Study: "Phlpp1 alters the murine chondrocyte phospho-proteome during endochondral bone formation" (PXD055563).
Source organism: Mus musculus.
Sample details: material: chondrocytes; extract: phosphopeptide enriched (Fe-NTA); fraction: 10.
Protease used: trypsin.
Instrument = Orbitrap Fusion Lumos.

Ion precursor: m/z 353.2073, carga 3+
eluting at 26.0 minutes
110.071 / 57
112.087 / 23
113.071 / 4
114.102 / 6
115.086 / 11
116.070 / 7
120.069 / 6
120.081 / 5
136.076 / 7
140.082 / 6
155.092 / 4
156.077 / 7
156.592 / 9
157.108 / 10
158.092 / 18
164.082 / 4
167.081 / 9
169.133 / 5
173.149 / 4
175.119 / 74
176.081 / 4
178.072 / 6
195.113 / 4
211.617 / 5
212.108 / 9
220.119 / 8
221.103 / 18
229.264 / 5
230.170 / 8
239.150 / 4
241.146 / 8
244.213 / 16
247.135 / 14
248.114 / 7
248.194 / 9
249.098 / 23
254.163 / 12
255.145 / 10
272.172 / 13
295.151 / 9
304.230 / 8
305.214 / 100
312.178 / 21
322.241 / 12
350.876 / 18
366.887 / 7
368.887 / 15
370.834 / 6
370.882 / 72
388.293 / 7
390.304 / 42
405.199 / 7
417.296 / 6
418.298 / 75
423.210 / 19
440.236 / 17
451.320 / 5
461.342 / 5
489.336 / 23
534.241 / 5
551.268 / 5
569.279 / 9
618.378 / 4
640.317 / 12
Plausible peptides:
1) [+304.2071]-LAEGAHR (confidence 50%)
2) [+304.2071]-LEAGAHR (confidence 20%)
3) something else (confidence 30%)
Precursor neutral mass: 1056.600 Da
Fragment assignments (top candidate): tag ion 305.214, b1 418.298, y1 175.119, imm H 110.071, a1 390.304, b2 489.336, imm R-NH3 112.087, y2 312.178, y4-NH3 423.210, y1-NH3 158.092, y4 440.236, y6 640.317, y1-H2O 157.108, y2-NH3 295.151, y2++ 156.592, y5 569.279, y4-NH3++ 212.108, y5-H2O 551.268, a2 461.342, b3 618.378